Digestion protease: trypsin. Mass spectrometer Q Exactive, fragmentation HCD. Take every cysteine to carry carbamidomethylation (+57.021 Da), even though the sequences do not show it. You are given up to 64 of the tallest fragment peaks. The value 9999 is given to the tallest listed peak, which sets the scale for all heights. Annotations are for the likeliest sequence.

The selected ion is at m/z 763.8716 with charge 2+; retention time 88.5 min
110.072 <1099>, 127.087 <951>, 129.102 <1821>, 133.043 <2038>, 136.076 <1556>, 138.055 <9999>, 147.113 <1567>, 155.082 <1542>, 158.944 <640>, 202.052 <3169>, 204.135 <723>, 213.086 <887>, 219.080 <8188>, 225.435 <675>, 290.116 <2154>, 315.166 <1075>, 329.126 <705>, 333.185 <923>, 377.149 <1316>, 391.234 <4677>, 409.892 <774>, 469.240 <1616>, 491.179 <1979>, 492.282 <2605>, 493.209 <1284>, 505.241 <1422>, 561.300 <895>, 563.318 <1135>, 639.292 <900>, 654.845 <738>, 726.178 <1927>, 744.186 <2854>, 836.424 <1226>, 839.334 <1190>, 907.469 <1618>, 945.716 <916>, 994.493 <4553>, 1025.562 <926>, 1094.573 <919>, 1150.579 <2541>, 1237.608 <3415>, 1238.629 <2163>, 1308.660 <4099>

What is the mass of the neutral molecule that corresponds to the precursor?
1525.729 Da; that is (m/z − 1.00728) times 2.

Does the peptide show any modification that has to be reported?
Yes. Modification list: oxidation on M2.

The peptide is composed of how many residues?
15 residues in total.

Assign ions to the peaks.
y(1) +K	147.113
y(3) +PF	391.234
y(4) +T	492.282
y(5) +A	563.318
y(8) +ACL	907.469
y(9) +S	994.493
y(13)	1308.660
b(2) +AM(+15.99)	219.080
y(1)-H2O	129.102
b(2)-CH4SO	155.082
b(6)-CH4SO	469.240
internal-GSAV	315.166
immonium C(cam)	133.043

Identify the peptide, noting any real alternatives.
AM(+15.99)GSAVSACLATPFK
Confidence: 99%

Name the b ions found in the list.
b2.

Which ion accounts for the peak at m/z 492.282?
For m/z 492.282, the assignment is y(4): the last 4 residues (TPFK), charge 1+.

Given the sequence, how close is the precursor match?
m/z calculated: 763.8707. Resulting error: +1.2 ppm.